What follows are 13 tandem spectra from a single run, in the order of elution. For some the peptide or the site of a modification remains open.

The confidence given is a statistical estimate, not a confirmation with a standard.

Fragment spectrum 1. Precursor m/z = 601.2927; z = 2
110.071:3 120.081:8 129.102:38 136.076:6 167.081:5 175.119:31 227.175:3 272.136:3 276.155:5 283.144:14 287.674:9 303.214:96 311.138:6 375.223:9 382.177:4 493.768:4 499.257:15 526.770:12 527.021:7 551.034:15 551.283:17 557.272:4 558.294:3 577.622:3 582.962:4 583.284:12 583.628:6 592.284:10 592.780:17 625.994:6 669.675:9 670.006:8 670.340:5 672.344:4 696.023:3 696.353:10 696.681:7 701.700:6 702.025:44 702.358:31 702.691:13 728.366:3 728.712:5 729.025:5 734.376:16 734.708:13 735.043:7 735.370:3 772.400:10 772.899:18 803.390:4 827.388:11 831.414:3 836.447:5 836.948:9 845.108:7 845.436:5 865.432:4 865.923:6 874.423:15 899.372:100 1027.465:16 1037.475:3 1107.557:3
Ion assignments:
- y1 +R, 175.119
- y2 +K, 303.214
- y4++ +RD, 287.674
- b2 +FY, 311.138
- b3 +A, 382.177
- b7, 899.372
- b8 +K, 1027.465
- y5-NH3, 672.344
- y6-NH3, 803.390
- y7-NH3, 874.423
- y8-NH3, 1037.475
- a2, 283.144
- prec-H2O++, 592.284
- prec-NH3++, 592.780
- internal DR, 272.136
- imm F, 120.081
- imm Y, 136.076
ID: FYAMDRDKR - 99%
Modifications: none; Precursor error: -0.1 ppm

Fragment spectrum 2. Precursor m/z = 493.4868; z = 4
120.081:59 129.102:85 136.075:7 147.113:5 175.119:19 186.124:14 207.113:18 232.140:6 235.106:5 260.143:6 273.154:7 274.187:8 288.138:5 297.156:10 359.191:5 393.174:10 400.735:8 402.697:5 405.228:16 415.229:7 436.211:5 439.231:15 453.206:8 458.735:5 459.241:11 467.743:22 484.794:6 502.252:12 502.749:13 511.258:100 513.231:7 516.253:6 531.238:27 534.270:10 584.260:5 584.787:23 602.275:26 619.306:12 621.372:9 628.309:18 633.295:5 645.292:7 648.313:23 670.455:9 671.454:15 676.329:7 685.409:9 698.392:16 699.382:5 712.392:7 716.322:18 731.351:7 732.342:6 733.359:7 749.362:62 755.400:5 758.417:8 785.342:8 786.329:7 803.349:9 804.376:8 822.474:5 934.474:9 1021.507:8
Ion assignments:
- y1 +R, 175.119
- y2 +V, 274.187
- y3 +M, 405.228
- y4 +E, 534.270
- y5 +N, 648.313
- y6 +T, 749.362
- y7++ +K, 439.231
- y8 +G, 934.474
- y8++, 467.743
- y9 +S, 1021.507
- y9++, 511.258
- y10++ +F, 584.787
- y11++ +S, 628.309
- b3 +KTE, 359.191
- b5 +GD, 531.238
- b6 +A, 602.275
- b7 +N, 716.322
- b8 +S, 803.349
- y4-H2O, 516.253
- y6-H2O, 731.351
- y6-NH3, 732.342
- y8-H2O++, 458.735
- y9-H2O++, 502.252
- y9-NH3++, 502.749
- y11-H2O++, 619.306
- y12-H2O++, 676.329
- b5-H2O, 513.231
- b8-H2O, 785.342
- b8-NH3, 786.329
- b8-H2O++, 393.174
- internal GK, 186.124
- internal SF-CO, 207.113
- internal SF, 235.106
- internal SGK, 273.154
- imm F, 120.081
ID: KTEGDANSFSGKTNEMVR - 99%
Modifications: none; Precursor error: +0.9 ppm

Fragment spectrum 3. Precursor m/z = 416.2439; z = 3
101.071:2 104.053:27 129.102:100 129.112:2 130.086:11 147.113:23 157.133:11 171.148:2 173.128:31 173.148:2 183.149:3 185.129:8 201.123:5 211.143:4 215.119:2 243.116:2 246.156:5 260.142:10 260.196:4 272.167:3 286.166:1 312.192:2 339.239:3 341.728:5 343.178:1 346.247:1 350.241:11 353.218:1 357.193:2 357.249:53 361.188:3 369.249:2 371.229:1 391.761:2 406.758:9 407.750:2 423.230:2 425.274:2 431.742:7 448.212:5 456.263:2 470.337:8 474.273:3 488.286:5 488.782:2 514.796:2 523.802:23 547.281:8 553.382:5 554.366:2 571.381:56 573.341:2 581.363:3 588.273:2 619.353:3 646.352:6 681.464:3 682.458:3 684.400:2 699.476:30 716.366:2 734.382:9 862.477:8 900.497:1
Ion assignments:
- y1 +K, 147.113
- y3 +AK, 346.247
- y5 +SW, 619.353
- y6 +D, 734.382
- y7 +K, 862.477
- y7++, 431.742
- y8++ +L, 488.286
- y9++ +A, 523.802
- y10++ +V, 573.341
- b2 +TV, 201.123
- y1-H2O, 129.102
- y1-NH3, 130.086
- y6-H2O, 716.366
- y7-NH3++, 423.230
- y9-H2O++, 514.796
- a2, 173.128
ID: TVALKDSWAKK - 99%
Modifications: none; Precursor error: +1.4 ppm
Likely co-fragmented peptide: MKTLPLK, charge 2, m/z 415.76; its peaks: b2 260.142, y2 260.196, y3 357.249, b3 361.188, b4 474.273, y5 571.381, y6 699.476

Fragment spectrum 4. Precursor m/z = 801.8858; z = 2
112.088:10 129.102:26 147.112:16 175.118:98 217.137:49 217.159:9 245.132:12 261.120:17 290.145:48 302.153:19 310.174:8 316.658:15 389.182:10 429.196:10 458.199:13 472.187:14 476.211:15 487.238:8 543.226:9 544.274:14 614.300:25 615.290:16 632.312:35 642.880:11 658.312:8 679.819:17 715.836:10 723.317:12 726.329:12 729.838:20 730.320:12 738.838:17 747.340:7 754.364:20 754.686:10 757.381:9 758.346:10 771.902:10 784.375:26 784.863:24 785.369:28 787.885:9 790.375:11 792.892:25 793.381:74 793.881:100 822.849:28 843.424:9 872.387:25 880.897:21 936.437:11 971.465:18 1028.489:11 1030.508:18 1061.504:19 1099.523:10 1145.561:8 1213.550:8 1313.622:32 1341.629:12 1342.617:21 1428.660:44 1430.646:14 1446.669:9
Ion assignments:
- y1 +R, 175.118
- y2 +D, 290.145
- y4 +GE, 476.211
- y5 +R, 632.312
- y6 +D, 747.340
- y13++, 679.819
- b2 +MI, 245.132
- b3 +G, 302.153
- b5 +AN, 487.238
- b10, 971.465
- b13 +RGE, 1313.622
- b14 +D, 1428.660
- y4-H2O, 458.199
- y5-H2O, 614.300
- y5-NH3, 615.290
- y6-NH3, 730.320
- y9-NH3, 1028.489
- y10-NH3, 1099.523
- y11-NH3, 1213.550
- y13-NH3, 1341.629
- b8-NH3, 726.329
- a2, 217.137
- prec-H2O++, 792.892
- prec-NH3++, 793.381
- imm R-NH3, 112.088
- prec-NH3++ isotope, 793.881
ID: MIGANANAIDRGEDR - 99%
Modifications: none; Precursor error: -0.6 ppm

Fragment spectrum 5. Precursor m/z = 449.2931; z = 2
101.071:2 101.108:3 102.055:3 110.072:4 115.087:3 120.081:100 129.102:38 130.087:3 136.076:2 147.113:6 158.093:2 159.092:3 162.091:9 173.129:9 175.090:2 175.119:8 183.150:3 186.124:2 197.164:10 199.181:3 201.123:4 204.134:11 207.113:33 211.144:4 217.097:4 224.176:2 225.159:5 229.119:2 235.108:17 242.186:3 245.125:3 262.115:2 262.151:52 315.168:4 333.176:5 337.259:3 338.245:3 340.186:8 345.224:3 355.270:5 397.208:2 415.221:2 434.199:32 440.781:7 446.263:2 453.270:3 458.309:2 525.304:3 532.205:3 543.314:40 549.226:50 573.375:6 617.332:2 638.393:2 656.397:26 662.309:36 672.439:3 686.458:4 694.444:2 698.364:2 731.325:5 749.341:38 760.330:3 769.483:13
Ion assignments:
- y1 +K, 147.113
- y2 +G, 204.134
- y3 +E, 333.176
- y4 +L, 446.263
- y5 +P, 543.314
- y6 +L, 656.397
- y7 +L, 769.483
- b2 +KL, 242.186
- b3 +L, 355.270
- b6 +PLE, 694.444
- y1-H2O, 129.102
- y1-NH3, 130.087
- y2-H2O, 186.124
- y3-H2O, 315.168
- y5-H2O, 525.304
- y6-H2O, 638.393
- b2-H2O, 224.176
- b2-NH3, 225.159
- b3-H2O, 337.259
- b3-NH3, 338.245
- a1, 101.108
- prec-NH3++, 440.781
- internal PLE, 340.186
- internal PLEG, 397.208
- internal LPLE, 453.270
- imm E, 102.055
ID: KLLPLEGK - 75%; else KILPLEGK - 20%

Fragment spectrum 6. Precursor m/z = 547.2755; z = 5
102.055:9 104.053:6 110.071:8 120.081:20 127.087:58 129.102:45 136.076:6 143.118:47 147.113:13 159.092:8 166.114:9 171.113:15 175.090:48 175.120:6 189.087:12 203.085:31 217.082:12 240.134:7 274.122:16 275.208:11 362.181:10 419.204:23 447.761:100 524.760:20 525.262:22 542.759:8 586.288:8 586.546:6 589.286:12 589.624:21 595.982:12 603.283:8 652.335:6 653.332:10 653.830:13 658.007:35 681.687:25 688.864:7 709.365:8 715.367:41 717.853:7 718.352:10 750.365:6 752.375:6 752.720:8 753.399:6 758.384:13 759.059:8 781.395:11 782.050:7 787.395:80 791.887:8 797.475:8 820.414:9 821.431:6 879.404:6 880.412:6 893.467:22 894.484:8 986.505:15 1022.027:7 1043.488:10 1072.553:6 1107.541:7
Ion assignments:
- y1 +K, 147.113
- y2 +K, 275.208
- y11++, 688.864
- y15++, 893.467
- y15+++, 595.982
- y16++ +W, 986.505
- y16+++, 658.007
- y17++ +A, 1022.027
- y17+++, 681.687
- y18++ +T, 1072.553
- y18+++, 715.367
- y19+++ +E, 758.384
- y20+++ +S, 787.395
- y21+++ +V, 820.414
- b2 +AM, 203.085
- b3 +A, 274.122
- y1-H2O, 129.102
- a2, 175.090
- internal AV-CO, 143.118
- internal AV, 171.113
- internal SE-CO, 189.087
- internal SE, 217.082
- imm E, 102.055
- imm M, 104.053
- imm H, 110.071
- imm F, 120.081
- imm W, 159.092
ID: AMAVSETAWGSHKNRPSLEEFEKK - 99%
Modifications: none; Precursor error: +0.8 ppm

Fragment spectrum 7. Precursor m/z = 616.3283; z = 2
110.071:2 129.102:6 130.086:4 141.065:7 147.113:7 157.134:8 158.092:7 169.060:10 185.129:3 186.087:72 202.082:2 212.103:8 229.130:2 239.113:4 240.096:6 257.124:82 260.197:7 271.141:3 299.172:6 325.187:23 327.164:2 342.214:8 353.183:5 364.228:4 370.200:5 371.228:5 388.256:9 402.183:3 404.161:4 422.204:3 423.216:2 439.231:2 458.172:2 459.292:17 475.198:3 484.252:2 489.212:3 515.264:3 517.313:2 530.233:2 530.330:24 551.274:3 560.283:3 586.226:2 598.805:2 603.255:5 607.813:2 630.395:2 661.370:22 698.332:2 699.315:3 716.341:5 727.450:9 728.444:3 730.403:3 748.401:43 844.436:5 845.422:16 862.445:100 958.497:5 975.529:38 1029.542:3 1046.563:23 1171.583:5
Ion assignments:
- y1 +K, 147.113
- y2 +I, 260.197
- y3 +Q, 388.256
- y4 +A, 459.292
- y5 +A, 530.330
- y6 +M, 661.370
- y7 +S, 748.401
- y8 +N, 862.445
- y9 +L, 975.529
- y10 +A, 1046.563
- b2 +AN, 186.087
- b3 +A, 257.124
- b5 +LN, 484.252
- y1-H2O, 129.102
- y1-NH3, 130.086
- y3-NH3, 371.228
- y8-H2O, 844.436
- y8-NH3, 845.422
- y8-NH3++, 423.216
- y9-NH3, 958.497
- y10-NH3, 1029.542
- b2-NH3, 169.060
- b3-H2O, 239.113
- b3-NH3, 240.096
- b4-NH3, 353.183
- a2, 158.092
- a3, 229.130
- prec-NH3++, 607.813
- internal AL-CO, 157.134
- internal AL, 185.129
- internal NS, 202.082
- internal AAQ, 271.141
- internal NAL, 299.172
- internal MAAQ, 402.183
- internal NSMA, 404.161
ID: ANALNSMAAQIK - 99%
Modifications: none; Precursor error: +2.4 ppm

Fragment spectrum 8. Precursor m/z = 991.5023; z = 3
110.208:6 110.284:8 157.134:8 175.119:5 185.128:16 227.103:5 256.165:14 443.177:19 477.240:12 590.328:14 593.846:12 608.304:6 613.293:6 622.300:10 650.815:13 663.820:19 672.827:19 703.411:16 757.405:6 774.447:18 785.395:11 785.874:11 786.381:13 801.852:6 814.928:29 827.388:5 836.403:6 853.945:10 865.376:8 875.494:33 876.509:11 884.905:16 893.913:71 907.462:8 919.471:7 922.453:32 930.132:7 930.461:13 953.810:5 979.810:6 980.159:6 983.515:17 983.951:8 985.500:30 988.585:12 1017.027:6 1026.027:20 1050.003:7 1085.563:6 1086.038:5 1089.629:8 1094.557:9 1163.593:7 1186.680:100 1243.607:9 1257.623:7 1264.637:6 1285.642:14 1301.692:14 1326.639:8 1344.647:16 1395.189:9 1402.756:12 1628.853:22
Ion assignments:
- y1 +R, 175.119
- y5, 477.240
- y6 +I, 590.328
- y7 +L, 703.411
- y8 +A, 774.447
- y9 +T, 875.494
- y10 +L, 988.585
- y11 +T, 1089.629
- y12 +P, 1186.680
- y12++, 593.846
- y14 +TD, 1402.756
- y16 +PE, 1628.853
- y16++, 814.928
- y20++, 1026.027
- y21++ +H, 1094.557
- y25++, 1285.642
- y27+++ +AF, 930.132
- y28+++ +A, 953.810
- b2 +LA, 185.128
- b3 +A, 256.165
- b8, 785.395
- b9 +H, 922.453
- b12 +PSH, 1243.607
- b12++, 622.300
- b13 +T, 1344.647
- b13++, 672.827
- b15++ +PE, 785.874
- b16++ +T, 836.403
- b17++ +D, 893.913
- y15-H2O++, 757.405
- y20-H2O++, 1017.027
- y21-NH3++, 1086.038
- b12-H2O++, 613.293
- b13-H2O, 1326.639
- b13-H2O++, 663.820
- b16-H2O++, 827.388
- b17-H2O++, 884.905
- b19-H2O++, 983.951
- a2, 157.134
- prec-H2O+++, 985.500
- internal PE, 227.103
- internal PETD, 443.177
- b15++ isotope, 786.381
- y27+++ isotope, 930.461
ID: LAAFGSTHHPSHTPETDPTLTALISSGAR - 99%
Modifications: none; Precursor error: +2.1 ppm

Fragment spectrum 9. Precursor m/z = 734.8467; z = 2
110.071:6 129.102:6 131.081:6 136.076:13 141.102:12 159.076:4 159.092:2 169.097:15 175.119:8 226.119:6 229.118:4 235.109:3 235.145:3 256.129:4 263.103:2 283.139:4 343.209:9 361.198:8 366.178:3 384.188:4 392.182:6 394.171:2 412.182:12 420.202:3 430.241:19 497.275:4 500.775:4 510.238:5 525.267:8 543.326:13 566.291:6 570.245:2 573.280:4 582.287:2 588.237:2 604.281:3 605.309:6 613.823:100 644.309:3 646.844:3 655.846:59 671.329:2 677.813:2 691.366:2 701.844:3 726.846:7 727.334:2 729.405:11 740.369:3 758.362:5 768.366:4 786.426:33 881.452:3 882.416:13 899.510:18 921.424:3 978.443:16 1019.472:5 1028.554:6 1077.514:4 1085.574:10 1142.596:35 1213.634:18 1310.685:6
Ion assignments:
- y1 +R, 175.119
- y2 +W, 361.198
- y4 +PD, 573.280
- y5 +A, 644.309
- y6 +N, 758.362
- y7 +Y, 921.424
- y8 +G, 978.443
- y9 +V, 1077.514
- b2 +ID, 229.118
- b3 +Y, 392.182
- imm Y, 136.076
- imm W, 159.092
ID: IDYVGYNAPDWR - 90%
Modifications: none; Precursor error: +0.4 ppm
Likely co-fragmented peptide: SAPAGGELGWISPAR, charge 2, m/z 734.88; its peaks: b2 159.076, b3 256.129, y3 343.209, b5 384.188, y4 430.241, y5 543.326, y6 729.405, y7 786.426, y8 899.510, y9 1028.554, y10 1085.574, y11 1142.596, y12 1213.634, y13 1310.685

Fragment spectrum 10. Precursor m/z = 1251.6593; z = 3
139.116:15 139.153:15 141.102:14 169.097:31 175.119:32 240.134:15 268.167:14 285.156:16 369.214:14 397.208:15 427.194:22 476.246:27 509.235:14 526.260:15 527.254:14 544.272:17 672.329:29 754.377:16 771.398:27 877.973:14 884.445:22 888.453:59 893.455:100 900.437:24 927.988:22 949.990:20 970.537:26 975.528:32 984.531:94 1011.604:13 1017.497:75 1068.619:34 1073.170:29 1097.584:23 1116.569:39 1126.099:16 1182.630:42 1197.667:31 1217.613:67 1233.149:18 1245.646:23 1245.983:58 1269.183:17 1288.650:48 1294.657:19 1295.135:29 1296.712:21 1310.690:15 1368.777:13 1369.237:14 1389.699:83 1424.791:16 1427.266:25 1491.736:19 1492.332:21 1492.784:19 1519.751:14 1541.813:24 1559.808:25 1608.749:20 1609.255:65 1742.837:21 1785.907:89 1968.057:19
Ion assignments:
- y1 +R, 175.119
- y4 +SVD, 476.246
- y8, 888.453
- y9 +E, 1017.497
- y10 +V, 1116.569
- y11 +T, 1217.613
- y12 +A, 1288.650
- y13 +T, 1389.699
- y15 +GI, 1559.808
- y17 +PE, 1785.907
- y17++, 893.455
- y18++ +L, 949.990
- y27++, 1427.266
- b6, 544.272
- b7 +Q, 672.329
- b8 +V, 771.398
- b9 +E, 900.437
- b18++, 927.988
- b19 +L, 1968.057
- b19++, 984.531
- b21++ +PE, 1097.584
- b22++ +G, 1126.099
- b24++ +IT, 1233.149
- y15-H2O, 1541.813
- y17-H2O++, 884.445
- b5-H2O, 427.194
- b6-H2O, 526.260
- b6-NH3, 527.254
- b8-NH3, 754.377
- b19-H2O++, 975.528
- b26-NH3++, 1310.690
- prec-H2O+++, 1245.646
- prec-NH3+++, 1245.983
- internal LPEG, 397.208
ID: VNGSSVQVEGPKGKLSWTLPEGITATVEGNQLSVDR - 90%
Modifications: none; Precursor error: +4.8 ppm

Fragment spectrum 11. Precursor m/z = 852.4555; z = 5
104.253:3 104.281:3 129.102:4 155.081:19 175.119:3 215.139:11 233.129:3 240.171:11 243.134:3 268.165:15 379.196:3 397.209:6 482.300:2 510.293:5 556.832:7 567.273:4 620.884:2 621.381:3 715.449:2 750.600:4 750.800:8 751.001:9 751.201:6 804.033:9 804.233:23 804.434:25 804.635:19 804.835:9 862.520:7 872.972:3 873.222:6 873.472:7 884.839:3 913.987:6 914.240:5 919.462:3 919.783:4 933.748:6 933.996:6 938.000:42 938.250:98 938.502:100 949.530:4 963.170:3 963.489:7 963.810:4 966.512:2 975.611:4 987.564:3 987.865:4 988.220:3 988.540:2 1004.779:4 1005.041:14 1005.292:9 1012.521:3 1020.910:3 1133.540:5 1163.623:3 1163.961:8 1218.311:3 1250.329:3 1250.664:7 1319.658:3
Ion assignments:
- y1 +R, 175.119
- y6, 715.449
- y7 +F, 862.520
- y8 +L, 975.611
- y9++ +H, 556.832
- y10++ +K, 620.884
- y30+++, 1163.623
- y32+++ +PY, 1250.329
- y35^5 +PGI, 804.033
- b2 +EL, 243.134
- b4 +PG, 397.209
- b5 +I, 510.293
- b26+++, 963.810
- b4-H2O, 379.196
- a2, 215.139
- a5, 482.300
- y10++ isotope, 621.381
- y35^5 isotope, 804.233
- y35^5 2nd isotope, 804.434
- y35^5 3rd isotope, 804.635
- y30+++ isotope, 1163.961
- y32+++ isotope, 1250.664
ID: ELPGIPYGEQDVDGHVLVNDLERPVFEKHLFLAEVKR - 90%
Modifications: none; Precursor error: +4.4 ppm

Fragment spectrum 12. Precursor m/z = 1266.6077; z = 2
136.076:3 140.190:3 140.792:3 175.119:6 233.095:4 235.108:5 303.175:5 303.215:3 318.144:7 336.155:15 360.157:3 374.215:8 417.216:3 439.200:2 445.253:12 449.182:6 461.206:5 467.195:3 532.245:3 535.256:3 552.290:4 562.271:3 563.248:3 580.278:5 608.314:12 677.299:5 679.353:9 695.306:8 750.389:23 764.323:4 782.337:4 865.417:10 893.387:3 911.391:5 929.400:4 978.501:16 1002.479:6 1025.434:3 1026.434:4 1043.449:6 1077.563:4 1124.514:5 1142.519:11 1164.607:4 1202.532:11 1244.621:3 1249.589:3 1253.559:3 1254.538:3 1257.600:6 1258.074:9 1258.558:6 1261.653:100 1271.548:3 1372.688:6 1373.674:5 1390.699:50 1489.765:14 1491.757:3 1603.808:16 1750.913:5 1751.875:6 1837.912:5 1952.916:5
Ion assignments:
- y1 +R, 175.119
- y2 +Q, 303.175
- y3 +A, 374.215
- y4 +A, 445.253
- y5 +Y, 608.314
- y6 +A, 679.353
- y7 +A, 750.389
- y8 +D, 865.417
- y9 +L, 978.501
- y10 +V, 1077.563
- y11 +S, 1164.607
- y12 +P, 1261.653
- y13 +E, 1390.699
- y14 +V, 1489.765
- y15 +N, 1603.808
- y17 +SF, 1837.912
- y18 +D, 1952.916
- b2 +YA, 235.108
- b3 +T, 336.155
- b4 +M, 467.195
- b5 +L, 580.278
- b6 +D, 695.306
- b7 +S, 782.337
- b8 +F, 929.400
- b9 +N, 1043.449
- b10 +V, 1142.519
- y12-NH3, 1244.621
- y13-H2O, 1372.688
- y13-NH3, 1373.674
- b3-H2O, 318.144
- b4-H2O, 449.182
- b5-H2O, 562.271
- b6-H2O, 677.299
- b7-H2O, 764.323
- b8-H2O, 911.391
- b9-H2O, 1025.434
- b9-NH3, 1026.434
- b10-H2O, 1124.514
- b11-H2O, 1253.559
- b11-NH3, 1254.538
- a4, 439.200
- prec-H2O++, 1257.600
- internal TM, 233.095
- internal MLD, 360.157
- internal ATML, 417.216
- internal TMLD, 461.206
- imm Y, 136.076
ID: YATMLDSFNVEPSVLDAAYAAQR - 99%
Modifications: none; Precursor error: +0.2 ppm

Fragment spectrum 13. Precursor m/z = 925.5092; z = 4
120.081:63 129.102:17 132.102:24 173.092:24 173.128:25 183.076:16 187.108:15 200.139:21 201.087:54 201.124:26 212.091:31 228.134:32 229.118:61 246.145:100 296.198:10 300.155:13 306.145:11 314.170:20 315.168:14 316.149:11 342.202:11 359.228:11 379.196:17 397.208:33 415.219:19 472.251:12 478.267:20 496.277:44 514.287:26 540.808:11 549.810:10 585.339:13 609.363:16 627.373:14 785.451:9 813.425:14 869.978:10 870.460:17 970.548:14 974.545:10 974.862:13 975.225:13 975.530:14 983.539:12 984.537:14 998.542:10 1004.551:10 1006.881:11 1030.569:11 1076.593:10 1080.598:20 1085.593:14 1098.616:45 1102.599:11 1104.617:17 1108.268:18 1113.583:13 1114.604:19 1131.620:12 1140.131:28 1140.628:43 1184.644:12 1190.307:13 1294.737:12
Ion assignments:
- y1 +L, 132.102
- y2 +N, 246.145
- y3 +L, 359.228
- b2 +EA, 201.087
- b3 +L, 314.170
- b4 +T, 415.219
- b5 +V, 514.287
- b6 +I, 627.373
- b9 +KTN, 970.548
- b10 +Q, 1098.616
- b10++, 549.810
- b12 +PV, 1294.737
- b15++ +SDE, 813.425
- b16++ +L, 869.978
- b20++, 1104.617
- b21++ +A, 1140.131
- b27+++, 983.539
- y2-H2O, 228.134
- y2-NH3, 229.118
- y3-NH3, 342.202
- b2-H2O, 183.076
- b4-H2O, 397.208
- b5-H2O, 496.277
- b6-H2O, 609.363
- b10-H2O, 1080.598
- b10-H2O++, 540.808
- b21-NH3++, 1131.620
- a2, 173.092
- internal TV-CO, 173.128
- internal VS, 187.108
- internal AK, 200.139
- internal TV, 201.124
- internal IDA, 300.155
- internal SAF, 306.145
- internal SLN, 315.168
- internal KTNQ, 472.251
- imm F, 120.081
- b21++ isotope, 1140.628
ID: EALTVIKTNQPVSDELLDKIAKEIDAISAFSLNL - 90%
Modifications: none; Precursor error: +1.3 ppm

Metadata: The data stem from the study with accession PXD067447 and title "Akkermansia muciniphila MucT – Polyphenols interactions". Taxonomy: Akkermansia muciniphila ATCC BAA-835. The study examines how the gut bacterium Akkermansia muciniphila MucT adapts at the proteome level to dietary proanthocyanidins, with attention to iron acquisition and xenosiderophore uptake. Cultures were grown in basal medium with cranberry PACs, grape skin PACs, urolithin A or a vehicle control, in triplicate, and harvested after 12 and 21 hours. Experimental condition: strain: MucT (ATCC BAA-835); material: cells; medium: basal medium; treatment: vehicle control; time: 12 h. Proteolytic enzyme: trypsin. Instrument used: Orbitrap Exploris 480. Fragmentation used: HCD.